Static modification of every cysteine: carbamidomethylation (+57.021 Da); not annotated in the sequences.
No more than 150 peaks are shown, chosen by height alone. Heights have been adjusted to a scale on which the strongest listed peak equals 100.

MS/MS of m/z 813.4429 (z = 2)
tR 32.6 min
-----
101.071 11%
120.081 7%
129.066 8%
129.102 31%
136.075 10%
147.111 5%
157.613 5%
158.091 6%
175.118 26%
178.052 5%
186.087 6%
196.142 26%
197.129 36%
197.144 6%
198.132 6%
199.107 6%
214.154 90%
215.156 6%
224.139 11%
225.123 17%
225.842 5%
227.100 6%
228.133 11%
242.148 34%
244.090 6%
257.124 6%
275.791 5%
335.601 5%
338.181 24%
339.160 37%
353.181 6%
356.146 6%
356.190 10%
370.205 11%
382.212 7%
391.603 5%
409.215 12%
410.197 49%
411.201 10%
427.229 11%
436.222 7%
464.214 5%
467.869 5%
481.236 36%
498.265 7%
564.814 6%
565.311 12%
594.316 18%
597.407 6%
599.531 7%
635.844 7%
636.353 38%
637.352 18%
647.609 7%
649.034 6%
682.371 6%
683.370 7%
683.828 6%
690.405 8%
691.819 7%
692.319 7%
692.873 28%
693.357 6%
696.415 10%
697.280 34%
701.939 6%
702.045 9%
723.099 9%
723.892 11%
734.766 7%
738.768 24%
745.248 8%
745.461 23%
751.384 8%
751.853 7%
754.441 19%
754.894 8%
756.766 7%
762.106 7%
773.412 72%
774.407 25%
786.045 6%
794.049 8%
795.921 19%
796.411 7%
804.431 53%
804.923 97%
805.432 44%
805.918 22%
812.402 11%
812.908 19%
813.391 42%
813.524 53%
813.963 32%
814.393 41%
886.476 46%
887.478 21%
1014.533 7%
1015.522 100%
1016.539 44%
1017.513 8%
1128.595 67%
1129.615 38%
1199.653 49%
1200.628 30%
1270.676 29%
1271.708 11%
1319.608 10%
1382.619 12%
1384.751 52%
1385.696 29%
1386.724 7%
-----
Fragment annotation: [(175.118, "y1"), (338.181, "y2"), (565.311, "y4"), (636.353, "y5"), (773.412, "y6"), (886.476, "y7"), (1015.522, "y8"), (1128.595, "y9"), (564.814, "y9(2+)"), (1199.653, "y10"), (1270.676, "y11"), (635.844, "y11(2+)"), (1384.751, "y12"), (692.873, "y12(2+)"), (242.148, "b2"), (356.190, "b3"), (427.229, "b4"), (498.265, "b5"), (158.091, "y1-NH3"), (224.139, "b2-H2O"), (225.123, "b2-NH3"), (339.160, "b3-NH3"), (409.215, "b4-H2O"), (410.197, "b4-NH3"), (481.236, "b5-NH3"), (594.316, "b6-NH3"), (101.071, "a1"), (214.154, "a2"), (804.431, "precursor-H2O(2+)"), (804.923, "precursor-NH3(2+)"), (186.087, "internal-NA"), (228.133, "internal-LN"), (257.124, "internal-NAA"), (370.205, "internal-LNAA"), (136.075, "immonium Y"), (215.156, "a2 isotope"), (411.201, "b4-NH3 isotope"), (637.352, "y5 isotope"), (805.432, "precursor-NH3(2+) isotope"), (887.478, "y7 isotope")]
Rank 1: QLNAAIQ(+0.98)LHAQVYR
P(correct): 99%
Modifications: deamidation on Q7
Chemical formula: C72H116N22O21
Intensity explained: 56%
Bonds covered: 11 of 13
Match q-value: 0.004
Taxon: Bacillus subtilis
Neutral mass: 1624.871 Da
Order taken from the database: Q1-L2, Q11-V12

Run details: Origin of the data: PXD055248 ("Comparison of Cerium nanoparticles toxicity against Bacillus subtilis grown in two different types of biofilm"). The sample was taken from Bacillus subtilis. Conditions of this sample: strain: NCIB3610. Digestion: trypsin. Mass spectrometer used: Q Exactive.